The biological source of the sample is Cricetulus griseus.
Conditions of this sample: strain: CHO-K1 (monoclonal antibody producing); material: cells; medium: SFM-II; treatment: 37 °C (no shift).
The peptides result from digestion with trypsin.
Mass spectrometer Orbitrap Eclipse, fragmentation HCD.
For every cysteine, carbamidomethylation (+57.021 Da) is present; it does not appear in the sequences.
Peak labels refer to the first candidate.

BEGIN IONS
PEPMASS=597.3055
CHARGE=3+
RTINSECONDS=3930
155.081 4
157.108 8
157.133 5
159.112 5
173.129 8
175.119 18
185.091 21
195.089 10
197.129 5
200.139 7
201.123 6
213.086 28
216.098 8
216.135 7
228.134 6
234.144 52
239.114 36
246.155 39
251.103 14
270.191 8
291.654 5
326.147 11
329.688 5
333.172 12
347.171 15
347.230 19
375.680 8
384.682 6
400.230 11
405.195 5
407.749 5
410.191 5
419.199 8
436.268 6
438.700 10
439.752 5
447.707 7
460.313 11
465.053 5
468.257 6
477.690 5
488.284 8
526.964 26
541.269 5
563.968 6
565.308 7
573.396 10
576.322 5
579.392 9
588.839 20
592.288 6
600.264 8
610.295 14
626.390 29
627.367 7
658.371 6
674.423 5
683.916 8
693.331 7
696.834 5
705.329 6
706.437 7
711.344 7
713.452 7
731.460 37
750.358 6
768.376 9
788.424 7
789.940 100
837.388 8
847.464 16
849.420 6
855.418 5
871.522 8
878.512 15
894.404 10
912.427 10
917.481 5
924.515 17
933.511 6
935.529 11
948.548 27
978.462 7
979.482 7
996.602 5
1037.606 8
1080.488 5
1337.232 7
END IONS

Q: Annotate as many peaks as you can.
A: y2 +SK (234.144) | y3 +I (347.230) | y4 +L (460.313) | y5 +L (573.396) | y7 +GT (731.460) | y8 +M[+15.9949] (878.512) | y8 2+ (439.752) | y9 +G (935.529) | y9 2+ (468.257) | b2 +TH (239.114) | b3 +S (326.147) | b7 (610.295) | b8 +T (711.344) | b9 +G (768.376) | b9 2+ (384.682) | b11 +SG (912.427) | y2-H2O (216.135) | y7-H2O (713.452) | y9-CH4SO (871.522) | y9-CH4SO 2+ (436.268) | b7-H2O (592.288) | b8-H2O (693.331) | b8-H2O 2+ (347.171) | b9-H2O (750.358) | b9-H2O 2+ (375.680) | b10-H2O (837.388) | b10-H2O 2+ (419.199) | b11-H2O (894.404) | b11-H2O 2+ (447.707) | b14-H2O 2+ (600.264) | internal GGT (216.098) | internal LGG (228.134)

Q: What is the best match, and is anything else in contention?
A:
1) THSLGGGTGSGM[+15.9949]GTLLISK (0.99)

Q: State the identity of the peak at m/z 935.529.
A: m/z 935.529 is labelled y9, which refers to the last 9 residues (GMGTLLISK), charge 1+.

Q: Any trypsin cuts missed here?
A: No, none.

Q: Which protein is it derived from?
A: Tubulin beta-5 chain (TUBB5, P69893), residues 136 to 154; number of other genes with the same peptide: 14.

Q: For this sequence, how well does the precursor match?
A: -5.2 ppm, based on a calculated m/z of 597.3086.